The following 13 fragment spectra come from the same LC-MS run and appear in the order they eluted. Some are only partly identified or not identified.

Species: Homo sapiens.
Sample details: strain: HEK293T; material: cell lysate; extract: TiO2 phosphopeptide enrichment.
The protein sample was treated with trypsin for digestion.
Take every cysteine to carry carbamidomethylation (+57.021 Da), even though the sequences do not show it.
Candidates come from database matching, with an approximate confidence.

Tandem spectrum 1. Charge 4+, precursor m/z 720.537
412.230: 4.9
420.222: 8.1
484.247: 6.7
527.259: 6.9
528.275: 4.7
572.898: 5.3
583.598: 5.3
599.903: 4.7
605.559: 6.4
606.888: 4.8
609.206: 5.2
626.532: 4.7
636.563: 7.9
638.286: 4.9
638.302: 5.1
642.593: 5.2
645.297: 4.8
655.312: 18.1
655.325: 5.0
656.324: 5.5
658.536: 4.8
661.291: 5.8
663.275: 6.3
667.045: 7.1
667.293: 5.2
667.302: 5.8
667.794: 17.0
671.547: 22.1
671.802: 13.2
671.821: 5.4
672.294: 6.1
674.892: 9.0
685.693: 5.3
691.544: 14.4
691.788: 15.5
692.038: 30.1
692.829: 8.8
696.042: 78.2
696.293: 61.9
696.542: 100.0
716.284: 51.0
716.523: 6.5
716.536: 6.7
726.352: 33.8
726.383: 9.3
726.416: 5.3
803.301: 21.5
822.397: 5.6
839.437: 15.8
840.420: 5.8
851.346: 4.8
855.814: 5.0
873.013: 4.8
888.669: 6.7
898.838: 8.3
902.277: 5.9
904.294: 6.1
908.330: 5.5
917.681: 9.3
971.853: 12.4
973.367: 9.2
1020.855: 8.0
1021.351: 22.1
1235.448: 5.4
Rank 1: KSDGACDS[+79.9663]PSS[+79.9663]DKENSSQIAQDHQK
Match probability: 30%
Other possibilities: KSDGACDS[+79.9663]PS[+79.9663]SDKENSSQIAQDHQK, probability 30%; KSDGACDS[+79.9663]PSSDKENS[+79.9663]SQIAQDHQK, probability 5%; KSDGACDS[+79.9663]PSSDKENSS[+79.9663]QIAQDHQK, probability 5%
The site of the modification is ambiguous.
Measured neutral mass: 2878.119 Da
Peak identities, assuming the first: {"696.542": "parent-98^4+2i", "696.042": "parent-98^4", "696.293": "parent-98^4+i", "716.284": "parent-17^4", "726.352": "y_6", "803.301": "b_8-98", "655.312": "y_5", "839.437": "y_7", "971.853": "b_18-98^2", "917.681": "y_24^3", "692.829": "y_12^2", "420.222": "y_7^2", "1020.855": "b_18^2", "527.259": "y_4", "888.669": "y_23^3", "484.247": "y_8^2", "716.536": "parent-17^4+i", "904.294": "b_16-18^2", "609.206": "b_16^3", "412.230": "y_3", "638.286": "y_5-17"}

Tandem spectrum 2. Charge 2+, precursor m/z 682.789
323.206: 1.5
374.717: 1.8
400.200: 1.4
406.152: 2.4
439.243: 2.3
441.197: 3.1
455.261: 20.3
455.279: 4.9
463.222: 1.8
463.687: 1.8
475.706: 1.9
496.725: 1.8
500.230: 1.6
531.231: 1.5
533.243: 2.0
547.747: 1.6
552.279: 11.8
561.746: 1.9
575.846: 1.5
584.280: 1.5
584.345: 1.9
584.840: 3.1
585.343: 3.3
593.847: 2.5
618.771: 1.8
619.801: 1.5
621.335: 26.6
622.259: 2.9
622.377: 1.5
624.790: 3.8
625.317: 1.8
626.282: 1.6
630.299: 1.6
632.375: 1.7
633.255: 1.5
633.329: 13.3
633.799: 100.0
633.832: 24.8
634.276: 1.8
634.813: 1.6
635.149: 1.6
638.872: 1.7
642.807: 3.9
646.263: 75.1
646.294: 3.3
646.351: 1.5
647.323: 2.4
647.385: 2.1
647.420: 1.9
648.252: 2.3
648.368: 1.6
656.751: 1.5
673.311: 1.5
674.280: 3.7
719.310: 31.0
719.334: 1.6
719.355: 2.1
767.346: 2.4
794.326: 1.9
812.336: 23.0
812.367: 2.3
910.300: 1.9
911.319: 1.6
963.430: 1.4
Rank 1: MRDAGDPS[+79.9663]PPNK
Match probability: 90%
Bond coverage: 4 of 11; Measured neutral mass: 1363.563 Da; Stretches of unproven order: M1-G5, P9-K12
Peak identities: {"633.799": "parent-98^2", "646.263": "b_6", "719.310": "y_6", "621.335": "y_6-98", "812.336": "b_8-98", "455.261": "y_4", "674.280": "parent-17^2", "622.259": "y_5", "910.300": "b_8", "531.231": "b_5"}

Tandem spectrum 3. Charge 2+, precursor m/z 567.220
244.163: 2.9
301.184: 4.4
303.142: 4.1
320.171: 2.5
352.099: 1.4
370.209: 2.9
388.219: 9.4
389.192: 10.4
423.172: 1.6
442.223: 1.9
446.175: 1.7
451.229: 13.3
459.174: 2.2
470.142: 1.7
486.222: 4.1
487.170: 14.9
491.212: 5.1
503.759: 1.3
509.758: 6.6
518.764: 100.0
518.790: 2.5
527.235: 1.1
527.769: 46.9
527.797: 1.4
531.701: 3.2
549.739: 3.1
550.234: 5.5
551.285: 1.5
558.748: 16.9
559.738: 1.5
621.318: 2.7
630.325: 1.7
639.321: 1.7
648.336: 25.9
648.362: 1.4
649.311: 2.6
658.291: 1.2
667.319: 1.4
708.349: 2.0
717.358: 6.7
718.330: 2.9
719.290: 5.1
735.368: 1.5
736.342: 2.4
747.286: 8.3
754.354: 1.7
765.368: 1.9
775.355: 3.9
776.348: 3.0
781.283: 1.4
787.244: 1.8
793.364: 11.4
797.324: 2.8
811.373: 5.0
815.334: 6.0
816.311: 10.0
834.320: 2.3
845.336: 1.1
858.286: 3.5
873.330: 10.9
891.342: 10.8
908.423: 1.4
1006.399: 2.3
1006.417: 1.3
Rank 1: ASGHY[+79.9663]FDEK
Match probability: 90%
Bond coverage: 3 of 8; Measured neutral mass: 1132.425 Da; Stretches of unproven order: S2-H4, Y5-D7, E8-K9
Peak identities: {"858.286": "b_7", "531.701": "y_8^2", "781.283": "y_5"}

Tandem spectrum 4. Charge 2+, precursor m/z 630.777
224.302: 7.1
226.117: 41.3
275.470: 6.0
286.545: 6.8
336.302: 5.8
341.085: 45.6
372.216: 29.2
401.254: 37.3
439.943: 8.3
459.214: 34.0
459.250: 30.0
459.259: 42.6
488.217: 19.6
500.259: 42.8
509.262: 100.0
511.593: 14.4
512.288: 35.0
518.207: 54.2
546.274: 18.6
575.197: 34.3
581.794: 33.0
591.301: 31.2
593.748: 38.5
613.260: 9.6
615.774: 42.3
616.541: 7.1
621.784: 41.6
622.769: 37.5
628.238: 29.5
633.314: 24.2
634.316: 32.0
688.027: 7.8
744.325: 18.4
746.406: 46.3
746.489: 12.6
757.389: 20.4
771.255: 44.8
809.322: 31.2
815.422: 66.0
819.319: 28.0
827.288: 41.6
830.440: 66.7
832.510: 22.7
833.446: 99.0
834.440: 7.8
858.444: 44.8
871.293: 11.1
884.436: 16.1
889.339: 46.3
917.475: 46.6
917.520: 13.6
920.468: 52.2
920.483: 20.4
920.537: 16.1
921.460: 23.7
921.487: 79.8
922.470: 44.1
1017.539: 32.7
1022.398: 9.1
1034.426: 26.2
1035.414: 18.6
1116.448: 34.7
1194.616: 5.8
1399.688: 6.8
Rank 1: Y[+79.9663]PSSISSSPQK
Match probability: 99%
Bond coverage: 7 of 10; Measured neutral mass: 1259.539 Da; Stretches of unproven order: P9-K11
Peak identities: {"509.262": "y_10^2", "833.446": "y_8", "815.422": "y_8-18", "920.468": "y_9", "746.406": "y_7", "889.339": "b_8", "341.085": "b_2", "500.259": "y_10-18^2", "459.259": "y_4", "621.784": "parent-18^2", "581.794": "parent-98^2", "1017.539": "y_10", "628.238": "b_5", "633.314": "y_6"}

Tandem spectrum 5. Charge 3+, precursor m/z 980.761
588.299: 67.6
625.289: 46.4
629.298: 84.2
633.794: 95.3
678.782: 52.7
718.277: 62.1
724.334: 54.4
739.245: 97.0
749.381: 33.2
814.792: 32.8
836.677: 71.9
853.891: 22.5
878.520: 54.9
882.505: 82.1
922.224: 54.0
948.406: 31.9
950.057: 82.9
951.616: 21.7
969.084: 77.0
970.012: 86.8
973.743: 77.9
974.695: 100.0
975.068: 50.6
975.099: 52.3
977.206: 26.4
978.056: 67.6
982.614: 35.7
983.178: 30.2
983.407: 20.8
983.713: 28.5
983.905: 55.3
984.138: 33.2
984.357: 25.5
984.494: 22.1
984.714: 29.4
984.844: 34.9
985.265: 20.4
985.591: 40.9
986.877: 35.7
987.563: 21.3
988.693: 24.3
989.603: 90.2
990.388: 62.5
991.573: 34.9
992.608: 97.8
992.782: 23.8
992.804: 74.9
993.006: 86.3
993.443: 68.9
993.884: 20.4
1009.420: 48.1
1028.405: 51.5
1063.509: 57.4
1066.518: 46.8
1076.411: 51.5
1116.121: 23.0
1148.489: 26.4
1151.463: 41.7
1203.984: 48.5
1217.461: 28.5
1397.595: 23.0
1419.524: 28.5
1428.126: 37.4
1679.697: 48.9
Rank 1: RGPNYTSGY[+79.9663]GTNSELSNPSETESERK
Match probability: 25%
Other possibilities: RGPNY[+79.9663]TSGYGTNSELSNPSETESERK, probability 25%
The site of the modification is ambiguous.
Measured neutral mass: 2939.261 Da
Peak identities, assuming the first: {"588.299": "b_5", "718.277": "b_13^2", "975.099": "parent-17^3", "1076.411": "b_9", "749.381": "y_6", "1217.461": "b_11-17", "1397.595": "b_25^2", "853.891": "y_15^2"}

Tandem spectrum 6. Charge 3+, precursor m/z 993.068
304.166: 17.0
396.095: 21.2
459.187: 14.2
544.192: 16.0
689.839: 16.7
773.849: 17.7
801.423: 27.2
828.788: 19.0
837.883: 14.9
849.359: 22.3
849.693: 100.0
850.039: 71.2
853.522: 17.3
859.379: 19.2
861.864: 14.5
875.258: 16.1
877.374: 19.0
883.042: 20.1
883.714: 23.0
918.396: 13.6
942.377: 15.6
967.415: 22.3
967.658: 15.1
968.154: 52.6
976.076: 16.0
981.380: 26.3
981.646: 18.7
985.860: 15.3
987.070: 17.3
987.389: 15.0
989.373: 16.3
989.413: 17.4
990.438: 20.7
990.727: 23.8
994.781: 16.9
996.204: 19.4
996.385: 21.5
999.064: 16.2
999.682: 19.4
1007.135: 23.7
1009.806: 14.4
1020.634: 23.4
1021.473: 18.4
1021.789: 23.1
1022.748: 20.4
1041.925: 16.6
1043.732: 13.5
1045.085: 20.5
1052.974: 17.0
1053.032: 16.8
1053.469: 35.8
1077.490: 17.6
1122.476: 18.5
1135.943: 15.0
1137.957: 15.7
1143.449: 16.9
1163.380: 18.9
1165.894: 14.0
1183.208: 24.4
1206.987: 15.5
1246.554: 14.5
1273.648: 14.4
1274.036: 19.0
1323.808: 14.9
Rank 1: YST[+79.9663]PTY[+79.9663]TGGQSESHVQSASEDTVTER
Match probability: 15%
Other possibilities: YS[+79.9663]TPTY[+79.9663]TGGQSESHVQSASEDTVTER, probability 10%; YS[+79.9663]T[+79.9663]PTYTGGQSESHVQSASEDTVTER, probability 5%; Y[+79.9663]STPTY[+79.9663]TGGQSESHVQSASEDTVTER, probability 5%
The site of the modification is ambiguous.
Measured neutral mass: 2976.182 Da
Peak identities, assuming the first: {"1053.469": "y_20^2+i", "849.359": "y_23^3", "990.438": "y_9-17", "828.788": "b_14^2", "987.070": "parent-18^3", "304.166": "y_2", "1052.974": "y_20^2", "1137.957": "b_21-98^2", "985.860": "b_17^2", "987.389": "parent-17^3", "837.883": "y_15^2"}

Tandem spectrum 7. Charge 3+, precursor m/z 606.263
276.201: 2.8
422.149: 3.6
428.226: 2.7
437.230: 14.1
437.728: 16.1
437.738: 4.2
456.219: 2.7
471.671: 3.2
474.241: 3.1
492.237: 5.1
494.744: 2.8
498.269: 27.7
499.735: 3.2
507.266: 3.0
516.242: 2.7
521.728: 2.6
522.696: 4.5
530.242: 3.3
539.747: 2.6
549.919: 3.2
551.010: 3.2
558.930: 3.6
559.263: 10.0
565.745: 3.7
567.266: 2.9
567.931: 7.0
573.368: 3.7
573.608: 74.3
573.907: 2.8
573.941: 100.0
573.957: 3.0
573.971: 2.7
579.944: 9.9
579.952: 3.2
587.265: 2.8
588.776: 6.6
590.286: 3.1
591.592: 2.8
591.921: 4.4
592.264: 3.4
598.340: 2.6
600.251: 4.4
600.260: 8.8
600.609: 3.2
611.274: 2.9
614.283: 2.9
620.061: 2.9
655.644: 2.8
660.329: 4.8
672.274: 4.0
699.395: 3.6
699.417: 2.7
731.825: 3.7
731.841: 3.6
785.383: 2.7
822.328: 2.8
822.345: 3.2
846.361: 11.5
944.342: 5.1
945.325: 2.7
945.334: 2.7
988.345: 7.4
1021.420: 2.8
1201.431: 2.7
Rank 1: TRTDS[+79.9663]TSDGRPAWMR
Match probability: 65%
Other possibilities: TRT[+79.9663]DSTSDGRPAWMR, probability 10%; T[+79.9663]RTDSTSDGRPAWMR, probability 10%
The site of the modification is ambiguous.
Measured neutral mass: 1815.767 Da
Peak identities, assuming the first: {"573.941": "parent-98^3+i", "573.608": "parent-98^3", "437.230": "y_7^2", "846.361": "b_8-98", "600.260": "parent-18^3", "588.776": "y_10^2", "492.237": "y_3", "944.342": "b_8", "660.329": "y_5", "672.274": "y_11^2", "530.242": "b_10-98^2", "614.283": "b_12-98^2", "494.744": "y_8^2", "456.219": "b_4-18"}

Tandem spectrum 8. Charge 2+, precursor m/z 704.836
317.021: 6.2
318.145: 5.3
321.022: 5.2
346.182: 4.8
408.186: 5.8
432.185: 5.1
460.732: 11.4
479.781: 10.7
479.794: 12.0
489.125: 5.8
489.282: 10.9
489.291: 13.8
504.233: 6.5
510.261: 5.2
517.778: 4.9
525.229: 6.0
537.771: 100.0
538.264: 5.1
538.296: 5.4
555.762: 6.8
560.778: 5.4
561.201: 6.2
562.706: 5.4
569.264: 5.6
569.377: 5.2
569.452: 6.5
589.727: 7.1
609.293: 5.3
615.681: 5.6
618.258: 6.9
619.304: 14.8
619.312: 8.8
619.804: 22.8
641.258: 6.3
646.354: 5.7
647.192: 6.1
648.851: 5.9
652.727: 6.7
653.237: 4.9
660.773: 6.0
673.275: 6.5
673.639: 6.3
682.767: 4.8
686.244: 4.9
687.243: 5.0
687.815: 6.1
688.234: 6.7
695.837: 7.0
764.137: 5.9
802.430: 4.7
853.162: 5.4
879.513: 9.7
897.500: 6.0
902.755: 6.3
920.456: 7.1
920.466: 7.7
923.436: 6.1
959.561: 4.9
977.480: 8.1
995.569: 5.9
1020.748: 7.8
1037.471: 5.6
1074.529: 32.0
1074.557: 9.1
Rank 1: GNYPGPSS[+79.9663]PVVVR
Match probability: 75%
Other possibilities: GNYPGPS[+79.9663]SPVVVR, probability 15%
The site of the modification is ambiguous.
Measured neutral mass: 1407.657 Da
Peak identities, assuming the first: {"537.771": "y_10^2", "1074.529": "y_10", "619.304": "y_11^2", "460.732": "y_8^2", "879.513": "y_9-98", "977.480": "y_9", "920.456": "y_8", "695.837": "parent-18^2", "318.145": "internal YPG", "569.377": "y_5", "432.185": "b_4"}

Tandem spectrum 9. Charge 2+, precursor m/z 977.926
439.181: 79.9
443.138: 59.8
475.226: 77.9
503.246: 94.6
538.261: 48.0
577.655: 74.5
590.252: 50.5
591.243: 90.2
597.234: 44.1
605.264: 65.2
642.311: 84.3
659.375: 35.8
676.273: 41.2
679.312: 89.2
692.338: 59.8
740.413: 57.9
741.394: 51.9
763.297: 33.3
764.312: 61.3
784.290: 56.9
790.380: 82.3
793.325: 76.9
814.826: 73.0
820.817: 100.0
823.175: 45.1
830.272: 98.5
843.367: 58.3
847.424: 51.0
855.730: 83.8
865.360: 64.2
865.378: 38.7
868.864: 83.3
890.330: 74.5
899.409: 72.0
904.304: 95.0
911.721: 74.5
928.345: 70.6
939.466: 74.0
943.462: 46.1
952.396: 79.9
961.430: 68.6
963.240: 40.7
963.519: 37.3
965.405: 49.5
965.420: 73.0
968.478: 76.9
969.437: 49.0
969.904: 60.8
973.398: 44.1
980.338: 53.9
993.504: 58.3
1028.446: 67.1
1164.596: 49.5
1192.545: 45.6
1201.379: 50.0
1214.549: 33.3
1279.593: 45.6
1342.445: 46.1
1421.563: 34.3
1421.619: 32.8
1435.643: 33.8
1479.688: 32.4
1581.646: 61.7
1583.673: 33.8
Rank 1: NASTFEDVTQVSS[+79.9663]AYQK
Match probability: 60%
Other possibilities: NASTFEDVTQVS[+79.9663]SAYQK, probability 20%; NASTFEDVTQVSSAY[+79.9663]QK, probability 10%
The site of the modification is ambiguous.
Measured neutral mass: 1953.837 Da
Peak identities, assuming the first: {"965.420": "b_9", "993.504": "y_9-98", "1192.545": "b_11", "1279.593": "b_12", "973.398": "y_8-17", "676.273": "y_5", "763.297": "y_6"}

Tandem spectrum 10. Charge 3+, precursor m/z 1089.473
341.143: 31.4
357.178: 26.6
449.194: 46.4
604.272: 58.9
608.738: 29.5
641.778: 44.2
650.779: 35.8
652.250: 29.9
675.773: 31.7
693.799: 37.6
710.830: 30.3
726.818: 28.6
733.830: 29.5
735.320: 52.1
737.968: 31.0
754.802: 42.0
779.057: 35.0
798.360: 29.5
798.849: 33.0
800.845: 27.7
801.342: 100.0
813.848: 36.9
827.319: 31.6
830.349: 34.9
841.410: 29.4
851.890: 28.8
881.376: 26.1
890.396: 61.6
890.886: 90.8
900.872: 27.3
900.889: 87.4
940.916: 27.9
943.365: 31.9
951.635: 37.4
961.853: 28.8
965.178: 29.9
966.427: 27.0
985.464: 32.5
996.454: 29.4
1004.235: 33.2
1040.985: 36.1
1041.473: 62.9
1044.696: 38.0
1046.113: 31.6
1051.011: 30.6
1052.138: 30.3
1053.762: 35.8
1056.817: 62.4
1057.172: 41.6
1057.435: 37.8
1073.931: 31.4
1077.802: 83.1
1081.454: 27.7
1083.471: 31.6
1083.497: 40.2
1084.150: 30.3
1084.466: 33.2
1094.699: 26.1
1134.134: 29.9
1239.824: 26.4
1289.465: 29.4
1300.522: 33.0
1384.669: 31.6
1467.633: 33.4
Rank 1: none found
Measured neutral mass: 3265.397 Da

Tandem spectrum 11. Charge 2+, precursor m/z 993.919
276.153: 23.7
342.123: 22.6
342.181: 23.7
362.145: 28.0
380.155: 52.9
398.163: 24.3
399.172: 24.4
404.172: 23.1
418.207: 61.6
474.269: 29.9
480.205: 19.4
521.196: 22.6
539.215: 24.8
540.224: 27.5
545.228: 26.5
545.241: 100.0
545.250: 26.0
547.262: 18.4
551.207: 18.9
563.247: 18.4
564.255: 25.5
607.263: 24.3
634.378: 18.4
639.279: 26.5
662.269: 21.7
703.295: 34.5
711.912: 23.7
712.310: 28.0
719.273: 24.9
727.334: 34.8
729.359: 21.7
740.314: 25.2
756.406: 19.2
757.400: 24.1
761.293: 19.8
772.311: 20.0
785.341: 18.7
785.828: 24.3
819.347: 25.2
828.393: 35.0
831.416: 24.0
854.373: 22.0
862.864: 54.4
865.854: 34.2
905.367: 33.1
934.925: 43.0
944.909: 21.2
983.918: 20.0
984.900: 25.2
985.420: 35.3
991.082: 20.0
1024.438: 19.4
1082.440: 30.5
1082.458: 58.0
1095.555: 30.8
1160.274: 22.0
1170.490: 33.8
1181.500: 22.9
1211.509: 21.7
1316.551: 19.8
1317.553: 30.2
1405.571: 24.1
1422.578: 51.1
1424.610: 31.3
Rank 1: DFSASYFSGEQEVTPS[+79.9663]R
Match probability: 55%
Other possibilities: DFSASYFSGEQEVT[+79.9663]PSR, probability 35%
The site of the modification is ambiguous.
Measured neutral mass: 1985.823 Da
Peak identities, assuming the first: {"1082.458": "y_9", "862.864": "y_15^2", "905.367": "b_8", "1317.553": "y_11+i", "540.224": "y_4", "639.279": "y_5", "740.314": "y_12^2", "819.347": "y_14^2", "984.900": "parent-18^2", "342.123": "y_2", "944.909": "parent-98^2", "1316.551": "y_11"}

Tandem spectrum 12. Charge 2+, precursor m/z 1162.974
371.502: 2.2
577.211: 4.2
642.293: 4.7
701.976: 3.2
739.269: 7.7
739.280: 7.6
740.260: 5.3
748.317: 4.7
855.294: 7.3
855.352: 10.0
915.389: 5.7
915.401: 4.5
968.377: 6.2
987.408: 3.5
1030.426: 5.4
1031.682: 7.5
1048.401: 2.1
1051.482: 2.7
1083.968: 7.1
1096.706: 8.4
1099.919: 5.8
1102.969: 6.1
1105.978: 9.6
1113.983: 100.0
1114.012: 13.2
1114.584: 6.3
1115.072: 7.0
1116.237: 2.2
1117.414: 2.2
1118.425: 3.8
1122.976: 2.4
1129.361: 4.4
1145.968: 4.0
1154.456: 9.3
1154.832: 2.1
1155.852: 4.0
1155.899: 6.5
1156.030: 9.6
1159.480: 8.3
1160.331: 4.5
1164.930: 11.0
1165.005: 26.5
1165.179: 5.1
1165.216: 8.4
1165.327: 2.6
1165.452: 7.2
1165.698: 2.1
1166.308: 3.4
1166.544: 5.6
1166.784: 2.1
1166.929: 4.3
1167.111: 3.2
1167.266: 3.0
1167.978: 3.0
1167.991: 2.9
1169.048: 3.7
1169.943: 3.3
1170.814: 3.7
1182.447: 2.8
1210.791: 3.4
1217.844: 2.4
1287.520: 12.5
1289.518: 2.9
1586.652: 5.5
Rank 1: GRAEGEWEDQEALDYFS[+79.9663]DK
Match probability: 45%
Other possibilities: GRAEGEWEDQEALDY[+79.9663]FSDK, probability 15%
The site of the modification is ambiguous.
Measured neutral mass: 2323.933 Da
Peak identities, assuming the first: {"1113.983": "parent-98^2", "1287.520": "b_11", "1154.456": "parent-17^2", "739.269": "y_5", "1586.652": "b_14", "1030.426": "b_9", "915.401": "b_8"}

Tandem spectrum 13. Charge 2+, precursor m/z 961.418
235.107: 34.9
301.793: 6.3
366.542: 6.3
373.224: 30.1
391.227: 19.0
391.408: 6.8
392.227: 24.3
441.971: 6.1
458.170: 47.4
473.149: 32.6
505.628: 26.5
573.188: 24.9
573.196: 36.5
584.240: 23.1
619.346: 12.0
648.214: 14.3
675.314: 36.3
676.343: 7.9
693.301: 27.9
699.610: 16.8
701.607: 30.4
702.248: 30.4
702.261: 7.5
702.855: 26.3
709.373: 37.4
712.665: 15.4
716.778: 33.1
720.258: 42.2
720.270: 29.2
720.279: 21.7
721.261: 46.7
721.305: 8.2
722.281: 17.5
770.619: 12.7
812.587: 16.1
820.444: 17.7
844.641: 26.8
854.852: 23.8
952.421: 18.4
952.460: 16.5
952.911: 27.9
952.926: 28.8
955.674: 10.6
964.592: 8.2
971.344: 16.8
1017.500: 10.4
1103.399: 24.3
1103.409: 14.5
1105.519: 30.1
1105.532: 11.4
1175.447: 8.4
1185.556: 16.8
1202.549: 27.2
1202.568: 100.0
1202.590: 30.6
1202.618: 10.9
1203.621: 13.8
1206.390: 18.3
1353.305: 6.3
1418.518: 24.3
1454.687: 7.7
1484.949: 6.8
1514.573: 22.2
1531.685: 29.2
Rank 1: TLY[+79.9663]DFPGNDAEDLPFK
Match probability: 99%
Bond coverage: 7 of 15; Measured neutral mass: 1920.821 Da; Stretches of unproven order: T1-Y3, G7-D9, A10-E11, L13-K16
Peak identities: {"1202.568": "y_11", "458.170": "b_3", "573.196": "b_4", "702.248": "b_5-18", "373.224": "y_3-18", "1105.519": "y_10", "720.270": "b_5", "952.926": "parent-18^2+i", "952.911": "parent-17^2", "1418.518": "b_12", "1514.573": "b_13-17", "952.421": "parent-18^2", "1103.409": "b_9", "619.346": "y_5"}